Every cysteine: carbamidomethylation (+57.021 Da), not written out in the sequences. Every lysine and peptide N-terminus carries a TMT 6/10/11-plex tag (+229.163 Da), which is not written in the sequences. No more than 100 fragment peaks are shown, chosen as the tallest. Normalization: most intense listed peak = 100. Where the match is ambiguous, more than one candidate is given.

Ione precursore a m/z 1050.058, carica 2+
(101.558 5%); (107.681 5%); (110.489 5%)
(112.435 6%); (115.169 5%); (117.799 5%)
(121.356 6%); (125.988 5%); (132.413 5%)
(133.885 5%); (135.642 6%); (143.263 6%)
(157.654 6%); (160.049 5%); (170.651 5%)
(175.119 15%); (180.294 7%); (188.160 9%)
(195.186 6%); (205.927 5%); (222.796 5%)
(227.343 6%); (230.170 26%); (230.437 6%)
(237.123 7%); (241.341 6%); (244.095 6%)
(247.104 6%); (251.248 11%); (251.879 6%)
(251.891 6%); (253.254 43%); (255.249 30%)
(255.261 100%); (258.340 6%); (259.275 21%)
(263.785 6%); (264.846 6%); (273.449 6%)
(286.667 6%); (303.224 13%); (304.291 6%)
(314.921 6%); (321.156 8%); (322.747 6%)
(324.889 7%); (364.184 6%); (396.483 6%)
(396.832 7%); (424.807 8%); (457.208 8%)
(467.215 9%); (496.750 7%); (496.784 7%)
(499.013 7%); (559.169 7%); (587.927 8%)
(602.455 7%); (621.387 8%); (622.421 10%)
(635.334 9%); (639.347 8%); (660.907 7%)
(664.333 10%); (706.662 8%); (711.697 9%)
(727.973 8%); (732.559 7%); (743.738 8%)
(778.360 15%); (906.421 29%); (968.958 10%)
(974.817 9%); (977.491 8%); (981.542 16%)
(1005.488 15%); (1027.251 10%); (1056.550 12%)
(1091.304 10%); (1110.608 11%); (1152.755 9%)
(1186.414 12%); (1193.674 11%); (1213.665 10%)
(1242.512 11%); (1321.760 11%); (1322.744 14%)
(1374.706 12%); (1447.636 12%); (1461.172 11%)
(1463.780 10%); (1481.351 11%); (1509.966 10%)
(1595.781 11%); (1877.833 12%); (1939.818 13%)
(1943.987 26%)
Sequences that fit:
1. TSMNDQVLQITSLTYR (0.90)
Modifications: only the fixed ones
Calculated mass: 2098.0931 Da
Share of listed intensity explained: 16%
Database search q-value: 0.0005
Order not shown by the fragments: T1-D5, Q9-T11, S12-Y15
Annotation: 175.119 (y1+), 230.170 (whole tag), 303.224 (a1+), 321.156 (y2-NH3+), 639.347 (y5+), 778.360 (b5+), 906.421 (b6+), 977.491 (a7+), 981.542 (y8+), 1005.488 (b7+), 1321.760 (y11+)

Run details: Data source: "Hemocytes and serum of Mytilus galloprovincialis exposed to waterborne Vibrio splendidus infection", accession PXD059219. Taxonomy: Mytilus galloprovincialis. The sample: run type: fraction series; material: hemocytes; tmt mix: 5 control and 5 Vibrio splendidus infected pools; fraction: high pH fraction 6. Digested with trypsin. The data come from LTQ Orbitrap Elite.